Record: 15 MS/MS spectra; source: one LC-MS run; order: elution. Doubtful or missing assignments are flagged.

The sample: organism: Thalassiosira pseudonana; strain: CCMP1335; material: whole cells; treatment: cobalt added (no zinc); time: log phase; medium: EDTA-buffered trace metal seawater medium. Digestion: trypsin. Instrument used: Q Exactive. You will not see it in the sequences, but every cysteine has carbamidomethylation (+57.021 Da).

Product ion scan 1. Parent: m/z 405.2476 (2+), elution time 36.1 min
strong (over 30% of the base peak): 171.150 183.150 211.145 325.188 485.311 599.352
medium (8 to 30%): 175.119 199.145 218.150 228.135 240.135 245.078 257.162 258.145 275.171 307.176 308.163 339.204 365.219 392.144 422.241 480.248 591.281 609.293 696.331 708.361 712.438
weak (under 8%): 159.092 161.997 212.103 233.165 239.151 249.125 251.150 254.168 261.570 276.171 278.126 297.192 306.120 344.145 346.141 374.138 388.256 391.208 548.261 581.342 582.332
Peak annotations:
a2 183.15
b3 325.19
y4 485.31
b2 211.15
y5 599.35
y2 275.17
y2-NH3 258.15
internal-PIQ 339.20
y6 712.44
y2-H2O 257.16
b4 422.24
internal-LN 228.14
b3-NH3 308.16
b3-H2O 307.18
internal-NP 212.10
y3 388.26
a3 297.19
Proposed peptide: PLNPIQK, very high
Calculated mass: 808.4807 Da | Matched intensity: 61% | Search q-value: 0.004 | Source protein: Plastid lipid-associated protein/fibrillin conserved domain-containing protein (THAPSDRAFT_5362, B8C2Q2)

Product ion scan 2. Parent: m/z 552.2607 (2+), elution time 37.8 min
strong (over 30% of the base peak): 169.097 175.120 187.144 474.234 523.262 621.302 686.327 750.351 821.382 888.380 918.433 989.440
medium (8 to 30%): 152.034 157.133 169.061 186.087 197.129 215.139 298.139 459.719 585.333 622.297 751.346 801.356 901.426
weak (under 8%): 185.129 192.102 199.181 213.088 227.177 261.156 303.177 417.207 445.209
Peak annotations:
y8 888.38
y6 686.33
y1 175.12
a2 187.14
y9 989.44
y5 523.26
b2 215.14
y7 801.36
b2-H2O 197.13
y3 303.18
Proposed peptide: ITSDYGYGAR isolated at M+1, very high
Calculated mass: 1101.5091 Da | Matched intensity: 41% | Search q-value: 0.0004 | Source protein: peptidylprolyl isomerase (THAPSDRAFT_41658, B8C7M8)

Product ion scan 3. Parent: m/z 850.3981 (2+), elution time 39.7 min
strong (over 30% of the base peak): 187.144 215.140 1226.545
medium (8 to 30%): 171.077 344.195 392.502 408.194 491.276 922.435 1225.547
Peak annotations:
a2 187.14
b2 215.14
y12 iso1 1226.55
y12 1225.55
y9 922.44
y4 408.19
y4-CH4SO 344.20
Proposed peptide: TLSTASSESDAQLM(ox)GGK isolated at M+1, high
Calculated mass: 1697.7778 Da | Matched intensity: 83% | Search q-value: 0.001 | Source protein: Cytochrome c-552/DMSO reductase-like haem-binding domain-containing protein (THAPSDRAFT_21306, B8BUJ6)

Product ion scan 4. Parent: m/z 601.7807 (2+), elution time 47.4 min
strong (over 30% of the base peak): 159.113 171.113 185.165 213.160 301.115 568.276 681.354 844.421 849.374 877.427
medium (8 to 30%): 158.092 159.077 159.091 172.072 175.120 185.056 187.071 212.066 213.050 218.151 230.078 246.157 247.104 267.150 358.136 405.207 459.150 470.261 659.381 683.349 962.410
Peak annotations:
y5 681.35
y6 844.42
y4 568.28
b3 358.14
y1 175.12
b2 230.08
y3 405.21
b2-H2O 212.07
y1-NH3 158.09
b2-NH3 213.05
Proposed peptide: DNQYLYTER isolated at M+1, very high
Calculated mass: 1200.5411 Da | Matched intensity: 35% | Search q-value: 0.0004 | Source protein: Acyltransferase (THAPSDRAFT_928, B8BSU8)

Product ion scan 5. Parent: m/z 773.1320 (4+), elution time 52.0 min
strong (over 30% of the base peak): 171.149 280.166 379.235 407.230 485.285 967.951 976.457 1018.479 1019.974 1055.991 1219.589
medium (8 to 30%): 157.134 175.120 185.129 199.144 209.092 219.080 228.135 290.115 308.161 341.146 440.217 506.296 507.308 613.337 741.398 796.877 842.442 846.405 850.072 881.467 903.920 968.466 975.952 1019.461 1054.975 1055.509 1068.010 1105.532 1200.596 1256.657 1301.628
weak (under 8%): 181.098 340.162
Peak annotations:
y5 485.29
b4-H2O 407.23
y17++ iso1 976.46
y17++ 975.95
y19++ 1054.98
b5-H2O 506.30
y6 613.34
y7 741.40
y8 842.44
y11 1200.60
y12 1301.63
y18++ 1019.46
b3-H2O 308.16
b2-H2O 209.09
b9 881.47
y1 175.12
Proposed peptide: EPVVVQGTAVASPYDHHTTQETQQPAAAR isolated at M+1, high
Calculated mass: 3087.5010 Da | Matched intensity: 41% | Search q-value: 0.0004 | Source protein: Choline transporter-like protein (THAPSDRAFT_22820, B8C3B3)

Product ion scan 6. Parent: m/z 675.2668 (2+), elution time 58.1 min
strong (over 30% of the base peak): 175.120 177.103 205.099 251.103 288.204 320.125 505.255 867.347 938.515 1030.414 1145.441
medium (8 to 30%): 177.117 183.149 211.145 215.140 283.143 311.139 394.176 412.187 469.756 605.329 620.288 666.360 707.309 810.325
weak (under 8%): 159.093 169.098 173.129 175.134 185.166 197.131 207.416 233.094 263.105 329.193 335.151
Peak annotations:
y7 867.35
y4 505.26
y1 175.12
y6 707.31
y5 620.29
b2 263.11
y2 335.15
Proposed peptide: FDYGCSDAVCR, moderate; alternatively FDGYCSDAVCR, very low
These differ by one swap of neighbours.

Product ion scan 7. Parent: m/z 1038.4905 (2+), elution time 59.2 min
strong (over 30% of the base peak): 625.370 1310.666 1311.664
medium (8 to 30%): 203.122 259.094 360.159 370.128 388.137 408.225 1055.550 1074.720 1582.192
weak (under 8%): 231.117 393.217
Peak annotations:
y7 625.37
y16 iso1 1311.66
y16 1310.67
y13 1055.55
internal-PPAAA 408.23
internal-EEE 388.14
a2 203.12
internal-EE 259.09
internal-EEE-H2O 370.13
b3 360.16
b2 231.12
Proposed peptide: MVEEEFPSAGASSGAPPAAAAK isolated at M+1, low

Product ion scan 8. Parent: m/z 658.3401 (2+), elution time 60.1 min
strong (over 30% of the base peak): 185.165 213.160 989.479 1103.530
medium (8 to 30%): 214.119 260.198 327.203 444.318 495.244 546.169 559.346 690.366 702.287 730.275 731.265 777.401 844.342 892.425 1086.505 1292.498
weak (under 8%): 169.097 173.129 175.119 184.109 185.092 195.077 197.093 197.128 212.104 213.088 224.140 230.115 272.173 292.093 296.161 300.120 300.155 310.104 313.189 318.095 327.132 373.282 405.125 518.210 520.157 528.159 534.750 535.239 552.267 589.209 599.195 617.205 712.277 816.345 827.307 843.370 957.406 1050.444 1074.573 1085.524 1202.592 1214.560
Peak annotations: none
Proposed peptide: no confident match

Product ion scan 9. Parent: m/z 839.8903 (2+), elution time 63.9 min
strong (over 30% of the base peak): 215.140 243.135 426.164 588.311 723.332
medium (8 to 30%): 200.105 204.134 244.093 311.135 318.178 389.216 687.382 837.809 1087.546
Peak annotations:
y7 588.31
b4-H2O 426.16
y4 389.22
y12 1087.55
internal-QD 244.09
y8 687.38
y3 318.18
y2 204.13
b3-H2O 311.14
internal-AQ 200.11
Proposed peptide: EAQDFAEAEVGAAANGK isolated at M+1, high
Calculated mass: 1676.7642 Da | Matched intensity: 64% | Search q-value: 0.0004 | Source protein: Uncharacterized protein (THAPSDRAFT_20810, B8BQT4)

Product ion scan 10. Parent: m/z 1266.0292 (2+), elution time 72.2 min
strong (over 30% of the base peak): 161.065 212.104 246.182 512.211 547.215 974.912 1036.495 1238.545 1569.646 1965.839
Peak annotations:
y11 1238.55
y18 1965.84
b5-H2O 547.22
y9 1036.50
y18-NH3++ 974.91
y14 1569.65
internal-PNNAD 512.21
internal-PN 212.10
y2 246.18
Proposed peptide: QYGTDPNNADTDSDGLNDFDEVK isolated at M+1, low

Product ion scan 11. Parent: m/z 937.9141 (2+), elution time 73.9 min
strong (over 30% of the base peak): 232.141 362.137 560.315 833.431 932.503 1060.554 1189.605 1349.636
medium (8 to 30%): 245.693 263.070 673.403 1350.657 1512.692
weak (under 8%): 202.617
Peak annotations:
y7 833.43
y11 1349.64
b3 362.14
y10 1189.61
y2 232.14
y5 560.32
y9 1060.55
y8 932.50
y6 673.40
y12 1512.69
internal-DM(ox) 263.07
Proposed peptide: VDM(ox)YCEQVCITNLGR isolated at M+1, very high
Calculated mass: 1872.8168 Da | Matched intensity: 93% | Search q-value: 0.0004 | Source protein: Transmembrane 9 superfamily member (THAPSDRAFT_24735, B8CBW0)

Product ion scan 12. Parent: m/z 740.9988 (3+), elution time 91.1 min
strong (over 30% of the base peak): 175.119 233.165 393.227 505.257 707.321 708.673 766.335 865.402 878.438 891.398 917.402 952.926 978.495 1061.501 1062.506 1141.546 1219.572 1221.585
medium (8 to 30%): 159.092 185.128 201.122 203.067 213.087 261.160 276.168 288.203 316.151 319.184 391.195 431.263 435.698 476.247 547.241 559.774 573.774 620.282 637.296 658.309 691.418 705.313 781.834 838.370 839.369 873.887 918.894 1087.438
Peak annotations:
y16++ 917.40
y1 175.12
y4 505.26
y6 707.32
y17++ 952.93
b3 316.15
b2 203.07
y9 1087.44
y14++ 838.37
y13++ 781.83
y15++ 873.89
y5 620.28
Proposed peptide: SDLASALRGFDYGCSDAVCR isolated at M+1, very high
Calculated mass: 2218.9736 Da | Matched intensity: 26% | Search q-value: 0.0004 | Source protein: Kazal-like domain-containing protein (THAPSDRAFT_23813, B8C788)

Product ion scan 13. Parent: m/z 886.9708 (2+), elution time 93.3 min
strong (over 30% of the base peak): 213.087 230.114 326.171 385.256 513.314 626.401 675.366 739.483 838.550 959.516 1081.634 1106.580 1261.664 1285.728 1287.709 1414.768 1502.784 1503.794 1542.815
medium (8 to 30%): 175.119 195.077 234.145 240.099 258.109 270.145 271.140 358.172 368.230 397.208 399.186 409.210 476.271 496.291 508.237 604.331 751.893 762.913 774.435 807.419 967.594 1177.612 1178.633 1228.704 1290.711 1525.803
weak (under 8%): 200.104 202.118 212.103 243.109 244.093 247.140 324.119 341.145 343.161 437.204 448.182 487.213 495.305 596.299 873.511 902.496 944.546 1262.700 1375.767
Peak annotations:
y3 385.26
b2 230.11
y11 1285.73
y4 513.31
y6 739.48
y12 1414.77
y9 1081.63
b2-NH3 213.09
y13 1542.82
y5 626.40
y7 838.55
y8 967.59
y1 175.12
internal-QE 258.11
b3 358.17
y13-NH3 1525.80
y4-NH3 496.29
y10 1228.70
y13-H2O++ 762.91
internal-QE-H2O 240.10
y3-NH3 368.23
b2-H2O 212.10
b3-NH3 341.15
y4-H2O 495.31
internal-NEV 343.16
internal-EGFN 448.18
b4 487.21
a2 202.12
internal-NE 244.09
Proposed peptide: TQQEGFNEVLIQPLR isolated at M+1, very high
Calculated mass: 1770.9264 Da | Matched intensity: 56% | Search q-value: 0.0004 | Source protein: Uncharacterized protein (THAPS_38207, B5YLP6)

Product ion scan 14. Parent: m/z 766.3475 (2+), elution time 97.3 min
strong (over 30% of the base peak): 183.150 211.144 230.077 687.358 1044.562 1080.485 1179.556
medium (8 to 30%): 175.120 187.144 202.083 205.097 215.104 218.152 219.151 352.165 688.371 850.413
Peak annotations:
y8 1080.49
y9 1179.56
y5 687.36
y6 850.41
b3 352.17
b2 205.10
internal-VD 215.10
y1 175.12
Proposed peptide: FGFVDDYPQTWR isolated at M+1, high
Calculated mass: 1529.6939 Da | Matched intensity: 49% | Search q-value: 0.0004 | Source protein: SET domain-containing protein (THAPSDRAFT_21203, B8BTW6)

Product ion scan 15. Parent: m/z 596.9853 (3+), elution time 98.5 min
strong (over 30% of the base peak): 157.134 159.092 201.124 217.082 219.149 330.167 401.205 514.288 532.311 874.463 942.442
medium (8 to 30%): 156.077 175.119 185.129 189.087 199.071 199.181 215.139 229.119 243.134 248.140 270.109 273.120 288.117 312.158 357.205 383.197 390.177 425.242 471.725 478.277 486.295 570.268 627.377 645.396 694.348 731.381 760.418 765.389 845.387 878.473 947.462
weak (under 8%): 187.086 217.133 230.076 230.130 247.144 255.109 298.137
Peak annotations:
y5 532.31
b4 401.21
b5 514.29
internal-SEI 330.17
a2 157.13
y8 874.46
y7 760.42
y6 645.40
internal-GNT 273.12
b4-H2O 383.20
a5 486.30
b2 185.13
b6 627.38
internal-SEI-H2O 312.16
internal-GNT-H2O 255.11
Proposed peptide: LASEIIDTANDIGNTIK isolated at M+1, very high
Calculated mass: 1786.9313 Da | Matched intensity: 42% | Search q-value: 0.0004